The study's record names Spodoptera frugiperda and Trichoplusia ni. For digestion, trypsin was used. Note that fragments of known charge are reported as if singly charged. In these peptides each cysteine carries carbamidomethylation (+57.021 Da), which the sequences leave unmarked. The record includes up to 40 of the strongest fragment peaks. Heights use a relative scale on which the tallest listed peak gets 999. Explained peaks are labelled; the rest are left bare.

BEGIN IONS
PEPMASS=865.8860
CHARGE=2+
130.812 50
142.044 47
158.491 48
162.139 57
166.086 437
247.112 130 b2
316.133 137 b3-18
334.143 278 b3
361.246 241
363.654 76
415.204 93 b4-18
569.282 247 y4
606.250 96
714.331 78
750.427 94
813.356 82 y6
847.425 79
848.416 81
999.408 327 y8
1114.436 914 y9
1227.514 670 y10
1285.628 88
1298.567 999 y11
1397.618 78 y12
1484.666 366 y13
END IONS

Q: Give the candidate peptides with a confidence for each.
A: VM(ox)SVAIDADEDEHQR, confident, 99%

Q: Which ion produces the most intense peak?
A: That's y11 at m/z 1298.567, in other words the last 11 residues (AIDADEDEHQR), charge 1+.

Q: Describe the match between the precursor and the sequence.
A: Expected m/z 865.8861; deviation -0.2 ppm.

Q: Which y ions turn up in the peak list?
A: y4, y6, y8, y9, y10, y11, y12 and y13.